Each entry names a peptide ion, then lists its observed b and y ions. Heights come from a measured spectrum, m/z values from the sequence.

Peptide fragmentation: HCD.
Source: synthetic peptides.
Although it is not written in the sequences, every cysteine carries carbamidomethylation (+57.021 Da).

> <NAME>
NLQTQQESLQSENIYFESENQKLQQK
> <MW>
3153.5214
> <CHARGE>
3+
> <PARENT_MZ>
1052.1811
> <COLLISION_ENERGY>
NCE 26
mz                   RelativeIntensity    annotation
==============================================================
228.1343             490                  b2
275.1714             138                  y2
356.1928             915                  b3
403.2299             133                  y3
457.2405             391                  b4
516.3140             219                  y4
551.7962             127                  y9++
585.2991             133                  b5
689.8517             161                  y11++
713.3577             191                  b6
771.3834             489                  y12++
842.4003             113                  b7
884.9468             178                  y14++
886.5105             130                  y7
949.4681             104                  y15++
992.9842             699                  y16++
1057.0134            483                  y17++
1102.5851            350                  y9
1113.5555            440                  y18++
1157.0715            1000                 y19++
1221.5928            700                  y20++
1231.6277            331                  y10
1285.6221            748                  y21++
1349.6514            373                  y22++
1378.6962            312                  y11
1386.6495            66                   b12
1400.1752            984                  y23++
1464.2045            115                  y24++
1541.7594            369                  y12

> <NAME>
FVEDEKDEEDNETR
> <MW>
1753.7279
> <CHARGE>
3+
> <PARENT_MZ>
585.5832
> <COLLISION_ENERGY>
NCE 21
mz                   RelativeIntensity    annotation
==============================================================
175.1190             2                    y1
247.1441             214                  b2
260.1297             2                    y4++
276.1666             18                   y2
317.6432             5                    y5++
376.1867             19                   b3
382.1645             2                    y6++
405.2092             6                    y3
432.1927             3                    b7++
446.6858             1                    y7++
491.2137             7                    b4
496.7140             7                    b8++
504.1992             2                    y8++
519.2521             16                   y4
561.2353             12                   b9++
568.2467             14                   y9++
618.7488             10                   b10++
620.2562             4                    b5
632.7680             42                   y10++
634.2791             24                   y5
675.7703             4                    b11++
690.2815             110                  y11++
740.2915             8                    b12++
748.3512             1                    b6
754.8028             1000                 y12++
763.3217             10                   y6
790.8154             1                    b13++
804.3370             92                   y13++
863.3781             1                    b7
892.3643             4                    y7
992.4207             3                    b8
1007.3912            5                    y8
1121.4634            2                    b9
1236.4902            1                    b10

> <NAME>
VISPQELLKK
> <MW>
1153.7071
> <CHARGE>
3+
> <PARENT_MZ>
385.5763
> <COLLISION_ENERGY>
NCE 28
mz                   RelativeIntensity    annotation
==============================================================
147.1128             134                  y1
213.1598             135                  b2
275.2078             81                   y2
300.1918             16                   b3
388.2918             70                   y3
428.2686             692                  y7++
471.7846             1000                 y8++
501.3759             61                   y4
528.3266             119                  y9++
630.4185             133                  y5
758.4771             127                  y6
855.5298             114                  y7
942.5618             23                   y8

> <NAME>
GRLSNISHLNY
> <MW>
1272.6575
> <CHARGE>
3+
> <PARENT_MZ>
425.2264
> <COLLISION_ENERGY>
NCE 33
mz                   RelativeIntensity    annotation
==============================================================
182.0812             548                  y1
214.1299             157                  b2
327.2139             72                   b3
414.2459             186                  b4
433.2356             324                  b8++
489.7776             106                  b9++
528.2889             1000                 b5
546.7991             168                  b10++
633.2991             109                  y5
641.3729             177                  b6
728.4050             637                  b7
865.4639             128                  b8

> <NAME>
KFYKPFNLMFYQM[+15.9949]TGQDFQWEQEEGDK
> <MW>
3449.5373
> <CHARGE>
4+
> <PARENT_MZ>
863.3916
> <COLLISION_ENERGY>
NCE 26
mz                   RelativeIntensity    annotation
==============================================================
147.1128             125                  y1
262.1397             59                   y2
276.1707             53                   b2
319.1612             319                  y3
439.2340             85                   b3
448.2038             226                  y4
510.7171             123                  y8++
536.6075             56                   b12+++
567.3289             135                  b4
574.7463             53                   y9++
577.2464             277                  y5
585.3124             105                  b9++
585.6193             114                  b13+++
619.3019             43                   b14+++
638.3090             89                   b15+++
648.2806             52                   y10++
658.8466             144                  b10++
705.3050             430                  y6
719.3375             143                  b17+++
740.3783             254                  b11++
804.4076             332                  b12++
834.3476             693                  y7
848.8579             62                   y14++
877.9253             316                  b13++
928.4492             195                  b14++
956.9598             94                   b15++
1020.4269            1000                 y8
1078.5027            358                  b17++
1148.4855            308                  y9
1152.0369            191                  b18++
1169.6176            103                  b9
1216.0662            283                  b19++
1295.5538            192                  y10
1410.5808            159                  y11

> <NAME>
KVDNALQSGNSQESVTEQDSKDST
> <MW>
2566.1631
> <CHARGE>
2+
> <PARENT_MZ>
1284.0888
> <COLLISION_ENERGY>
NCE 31
mz                   RelativeIntensity    annotation
==============================================================
343.1976             293                  b3
450.2195             860                  y4
457.2405             221                  b4
528.2776             391                  b5
537.2515             663                  y5
641.3617             593                  b6
652.2784             475                  y6
769.4203             587                  b7
780.3370             367                  y7
856.4523             358                  b8
909.3796             309                  y8
1010.4272            1000                 y9
1027.5167            295                  b10

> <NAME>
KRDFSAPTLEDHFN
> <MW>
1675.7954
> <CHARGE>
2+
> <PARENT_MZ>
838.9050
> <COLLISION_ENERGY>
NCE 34
mz                   RelativeIntensity    annotation
==============================================================
133.0608             170                  y1
280.1292             146                  y2
285.2033             84                   b2
400.2303             174                  b3
417.1881             380                  y3
508.7798             125                  b9++
532.2150             244                  y4
573.3011             100                  b10++
630.8146             423                  b11++
699.3441             815                  b12++
705.3679             345                  b6
772.8782             467                  b13++
903.4683             115                  b8
972.4421             152                  y8
1016.5524            84                   b9
1130.5112            69                   y10
1145.5950            332                  b10
1260.6219            1000                 b11

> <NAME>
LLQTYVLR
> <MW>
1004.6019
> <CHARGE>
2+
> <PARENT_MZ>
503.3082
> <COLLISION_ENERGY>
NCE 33
mz                   RelativeIntensity    annotation
==============================================================
175.1190             375                  y1
227.1754             343                  b2
288.2030             174                  y2
387.2714             116                  y3
390.2242             38                   y6++
550.3348             223                  y4
651.3824             552                  y5
779.4410             1000                 y6
892.5251             147                  y7

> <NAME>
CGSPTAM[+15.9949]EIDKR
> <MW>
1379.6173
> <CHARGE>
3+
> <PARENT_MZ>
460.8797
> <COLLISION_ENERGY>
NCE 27
mz                   RelativeIntensity    annotation
==============================================================
152.1106             95                   y2++
175.1190             77                   y1
218.0594             269                  b2
266.1661             43                   y4++
303.2139             450                  y2
305.0914             372                  b3
330.6874             22                   y5++
404.2051             88                   y6++
418.2408             128                  y3
439.7237             134                  y7++
490.2475             199                  y8++
503.1919             18                   b5
531.3250             81                   y4
538.7739             1000                 y9++
574.2290             89                   b6
582.2899             381                  y10++
610.8006             262                  y11++
660.3675             169                  y5
721.2643             20                   b7
807.4029             54                   y6
850.3069             20                   b8
878.4400             67                   y7
979.4877             26                   y8

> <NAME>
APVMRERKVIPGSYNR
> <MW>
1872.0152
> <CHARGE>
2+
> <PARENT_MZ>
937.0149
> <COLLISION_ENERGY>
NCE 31
mz                   RelativeIntensity    annotation
==============================================================
169.0972             266                  b2
175.1190             1000                 y1
268.1656             276                  b3
289.1619             112                  y2
399.2061             102                  b4
452.2252             69                   y3
484.7766             58                   b8++
539.2573             81                   y4
555.3072             388                  b5
684.3497             213                  b6
693.3315             774                  y6
806.4155             267                  y7
840.4509             78                   b7
849.9590             129                  b15++
905.4839             290                  y8

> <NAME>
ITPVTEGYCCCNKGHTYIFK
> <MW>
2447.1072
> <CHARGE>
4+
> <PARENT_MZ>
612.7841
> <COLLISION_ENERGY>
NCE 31
mz                   RelativeIntensity    annotation
==============================================================
147.1128             477                  y1
215.1390             1000                 b2
294.1812             683                  y2
407.2653             185                  y3
433.2320             32                   y7++
529.9003             121                  y12+++
554.3009             42                   y9++
570.3286             182                  y4
603.2620             119                  y14+++
634.3162             166                  y10++
646.2761             43                   y15+++
671.3763             246                  y5
679.9587             301                  y16+++
681.2903             41                   b17+++
712.9815             57                   y17+++
714.3315             352                  y11++
745.3325             295                  y18+++
794.3469             431                  y12++
808.4352             55                   y6
865.4567             191                  y7
875.8785             165                  y13++
904.3893             865                  y14++
968.9106             308                  y15++
1019.4344            919                  y16++
1021.4319            176                  b17++
1068.9686            168                  y17++